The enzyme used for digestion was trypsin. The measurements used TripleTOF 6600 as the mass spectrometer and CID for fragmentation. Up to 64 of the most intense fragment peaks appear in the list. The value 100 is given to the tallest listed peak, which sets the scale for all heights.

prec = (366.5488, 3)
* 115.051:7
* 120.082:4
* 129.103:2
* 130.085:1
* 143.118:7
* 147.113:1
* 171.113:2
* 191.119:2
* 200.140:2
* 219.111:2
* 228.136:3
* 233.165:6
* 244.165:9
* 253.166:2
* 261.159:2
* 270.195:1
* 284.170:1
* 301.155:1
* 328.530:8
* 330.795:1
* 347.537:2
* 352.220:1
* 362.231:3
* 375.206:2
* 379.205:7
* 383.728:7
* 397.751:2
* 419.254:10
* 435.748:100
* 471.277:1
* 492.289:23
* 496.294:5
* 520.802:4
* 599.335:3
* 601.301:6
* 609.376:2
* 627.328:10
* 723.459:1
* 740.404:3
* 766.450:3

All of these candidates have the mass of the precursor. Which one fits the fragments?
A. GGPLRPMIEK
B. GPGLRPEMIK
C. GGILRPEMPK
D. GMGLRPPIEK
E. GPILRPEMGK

GGILRPEMPK, option C. In terms of matched b and y ions, the counts are 4 for A, 2 for B, 11 for C, 2 for D and 2 for E.

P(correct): 90%
Fragment ions: b2 (115.051) | y1-H2O (129.103) | y1-NH3 (130.085) | internal GI-CO (143.118) | y1 (147.113) | internal GI (171.113) | a3 (200.140) | b3 (228.136) | y2 (244.165) | internal LR (270.195) | y5(2+) (301.155) | y8(3+) (328.530) | y9(3+) (347.537) | y3 (375.206) | y6(2+) (379.205) | y7(2+) (435.748) | y8(2+) (492.289) | y9(2+) (520.802) | y5 (601.301)